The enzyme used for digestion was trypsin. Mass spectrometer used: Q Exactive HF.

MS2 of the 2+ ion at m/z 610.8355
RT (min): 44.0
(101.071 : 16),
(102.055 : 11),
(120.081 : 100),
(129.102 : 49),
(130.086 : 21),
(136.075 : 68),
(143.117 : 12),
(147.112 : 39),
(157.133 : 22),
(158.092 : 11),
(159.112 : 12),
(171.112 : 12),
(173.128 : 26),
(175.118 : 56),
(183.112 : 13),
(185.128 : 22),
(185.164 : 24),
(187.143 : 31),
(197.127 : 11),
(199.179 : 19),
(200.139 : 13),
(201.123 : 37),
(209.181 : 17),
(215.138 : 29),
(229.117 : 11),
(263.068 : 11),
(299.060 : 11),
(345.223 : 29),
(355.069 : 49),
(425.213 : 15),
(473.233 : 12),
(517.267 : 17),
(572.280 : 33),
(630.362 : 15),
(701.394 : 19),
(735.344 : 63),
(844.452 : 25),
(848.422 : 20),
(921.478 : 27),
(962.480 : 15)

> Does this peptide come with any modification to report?
Yes, the peptide is modified: deamidation on N9.

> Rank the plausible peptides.
LSVGYALGN(+0.98)GLR - 0.98

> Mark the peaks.
| m/z | ion |
|---|---|
| 175.118 | y1 |
| 345.223 | y3 |
| 517.267 | y5 |
| 630.362 | y6 |
| 701.394 | y7 |
| 921.478 | y9 |
| 201.123 | b2 |
| 158.092 | y1-17 |
| 183.112 | b2-18 |
| 173.128 | a2 |
| 136.075 | imm(Y) |

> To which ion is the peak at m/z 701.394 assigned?
The signal at m/z 701.394 is annotated y7: the last 7 residues (ALGNGLR), charge 1+.

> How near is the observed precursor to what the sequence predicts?
The computed m/z is 610.8353; the error is therefore +0.3 ppm.